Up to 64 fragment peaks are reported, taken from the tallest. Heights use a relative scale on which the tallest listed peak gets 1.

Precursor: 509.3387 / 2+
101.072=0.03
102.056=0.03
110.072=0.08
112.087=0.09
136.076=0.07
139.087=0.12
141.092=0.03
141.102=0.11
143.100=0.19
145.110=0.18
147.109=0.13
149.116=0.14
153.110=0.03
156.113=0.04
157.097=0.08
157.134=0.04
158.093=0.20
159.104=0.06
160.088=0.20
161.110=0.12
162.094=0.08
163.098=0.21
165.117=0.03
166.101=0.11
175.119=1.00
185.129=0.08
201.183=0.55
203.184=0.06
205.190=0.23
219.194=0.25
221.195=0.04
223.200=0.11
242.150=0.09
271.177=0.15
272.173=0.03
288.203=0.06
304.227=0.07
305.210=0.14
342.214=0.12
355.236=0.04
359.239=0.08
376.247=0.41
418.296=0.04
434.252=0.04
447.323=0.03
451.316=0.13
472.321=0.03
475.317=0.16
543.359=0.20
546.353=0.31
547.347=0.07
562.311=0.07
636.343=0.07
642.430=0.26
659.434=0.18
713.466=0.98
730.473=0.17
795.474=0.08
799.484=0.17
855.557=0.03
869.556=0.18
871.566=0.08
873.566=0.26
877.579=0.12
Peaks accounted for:
  175.119 y1 +R
  288.203 y2 +L
  359.239 y3 +A
  472.321 y4 +I
  543.359 y5 +A
  642.430 y6 +V
  376.247 b1 +(+304.21)-A
  475.317 b2 +V
  546.353 b3 +A
  659.434 b4 +I
  730.473 b5 +A
  158.093 y1-NH3
  271.177 y2-NH3
  342.214 y3-NH3
  447.323 a2
  112.087 imm R-NH3
  305.210 intact tag
Leading candidate: (+304.21)-AVAIALR (confidence 95%)
Modified residues: an iTRAQ 8-plex tag on the N-terminus
Formula: C39[13C]7H84N13[15N]O11
Calculated mass: 1016.6649 Da
Mass error: -2.0 ppm
Bond coverage: 6 of 6
Measured neutral mass: 1016.663 Da

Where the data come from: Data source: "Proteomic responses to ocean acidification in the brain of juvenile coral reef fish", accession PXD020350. Sample source (organism): Acanthochromis polyacanthus. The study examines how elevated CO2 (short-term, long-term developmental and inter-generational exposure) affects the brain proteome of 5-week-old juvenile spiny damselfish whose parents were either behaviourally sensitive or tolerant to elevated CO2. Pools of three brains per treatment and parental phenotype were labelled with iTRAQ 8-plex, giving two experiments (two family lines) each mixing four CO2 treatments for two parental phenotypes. Conditions of this sample: material: whole brain; time: juvenile, 5 weeks old; extract: protein, tryptic peptides, SCX fractionated; mixed channels: control and elevated CO2 (short-term, long-term, inter-generational) for sensitive and tolerant parental phenotypes. The digesting enzyme was trypsin. MS instrument: Q Exactive HF.